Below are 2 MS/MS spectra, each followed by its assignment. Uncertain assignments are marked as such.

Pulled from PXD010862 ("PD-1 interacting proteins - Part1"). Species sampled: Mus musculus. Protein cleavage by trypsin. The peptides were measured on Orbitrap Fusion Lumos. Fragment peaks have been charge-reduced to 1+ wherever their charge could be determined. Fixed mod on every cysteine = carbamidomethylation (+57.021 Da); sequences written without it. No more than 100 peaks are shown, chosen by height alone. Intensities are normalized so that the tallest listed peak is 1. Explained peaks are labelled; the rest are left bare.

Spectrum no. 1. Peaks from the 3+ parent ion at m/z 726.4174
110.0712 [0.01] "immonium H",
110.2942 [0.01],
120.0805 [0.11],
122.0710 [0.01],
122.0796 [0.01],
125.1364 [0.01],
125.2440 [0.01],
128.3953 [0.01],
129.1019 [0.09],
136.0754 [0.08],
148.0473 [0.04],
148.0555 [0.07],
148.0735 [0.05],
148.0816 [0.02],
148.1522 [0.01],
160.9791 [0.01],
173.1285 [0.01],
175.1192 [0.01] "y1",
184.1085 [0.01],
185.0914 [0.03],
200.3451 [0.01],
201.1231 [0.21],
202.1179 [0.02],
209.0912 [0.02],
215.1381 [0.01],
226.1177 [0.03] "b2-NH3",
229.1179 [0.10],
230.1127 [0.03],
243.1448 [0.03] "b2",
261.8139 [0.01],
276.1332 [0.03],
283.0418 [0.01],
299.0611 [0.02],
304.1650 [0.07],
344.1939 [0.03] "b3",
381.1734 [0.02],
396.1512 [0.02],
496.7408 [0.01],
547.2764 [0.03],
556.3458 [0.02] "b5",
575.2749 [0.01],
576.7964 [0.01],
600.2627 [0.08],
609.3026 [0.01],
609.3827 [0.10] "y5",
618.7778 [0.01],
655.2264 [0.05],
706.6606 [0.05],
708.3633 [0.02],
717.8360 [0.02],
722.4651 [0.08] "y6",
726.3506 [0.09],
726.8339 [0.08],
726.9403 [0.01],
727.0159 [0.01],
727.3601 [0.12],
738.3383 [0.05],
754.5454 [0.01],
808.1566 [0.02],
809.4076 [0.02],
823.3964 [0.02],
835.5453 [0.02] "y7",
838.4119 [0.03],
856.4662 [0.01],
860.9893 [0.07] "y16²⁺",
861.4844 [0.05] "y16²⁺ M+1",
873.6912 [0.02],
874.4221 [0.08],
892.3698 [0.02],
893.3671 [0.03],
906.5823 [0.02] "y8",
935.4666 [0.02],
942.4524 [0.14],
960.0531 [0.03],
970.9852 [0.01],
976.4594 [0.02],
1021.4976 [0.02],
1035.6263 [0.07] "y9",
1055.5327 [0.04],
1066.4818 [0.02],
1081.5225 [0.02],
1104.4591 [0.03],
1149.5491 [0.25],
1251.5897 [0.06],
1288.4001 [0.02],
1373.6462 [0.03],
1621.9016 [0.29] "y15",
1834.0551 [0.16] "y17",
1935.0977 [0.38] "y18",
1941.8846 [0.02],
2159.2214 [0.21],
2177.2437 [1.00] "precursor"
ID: NKTLVTQNSGVEALIHAILR (99%)
Molecular formula: C95H165N29O29
Theoretical neutral mass: 2176.2328 Da
Precursor mass error: -1.1 ppm
Source protein: Junction plakoglobin (Jup, Q02257)
Protein positions: 425-444
Stretches of unproven order: N1-K2, T6-V11, H16-L19

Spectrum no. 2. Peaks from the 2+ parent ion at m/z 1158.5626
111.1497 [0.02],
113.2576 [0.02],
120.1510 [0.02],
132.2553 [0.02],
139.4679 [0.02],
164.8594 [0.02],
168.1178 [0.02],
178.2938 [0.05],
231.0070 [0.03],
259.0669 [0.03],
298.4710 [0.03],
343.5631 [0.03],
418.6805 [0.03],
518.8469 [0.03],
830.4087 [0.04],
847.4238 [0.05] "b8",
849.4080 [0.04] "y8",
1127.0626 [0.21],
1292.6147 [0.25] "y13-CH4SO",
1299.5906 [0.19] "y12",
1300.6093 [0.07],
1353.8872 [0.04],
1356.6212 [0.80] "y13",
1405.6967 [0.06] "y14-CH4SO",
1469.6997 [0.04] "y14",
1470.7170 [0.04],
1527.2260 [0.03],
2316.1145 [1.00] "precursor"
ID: LAAEDVTFIGPDTHAIQAM(+15.99)GDK (60%)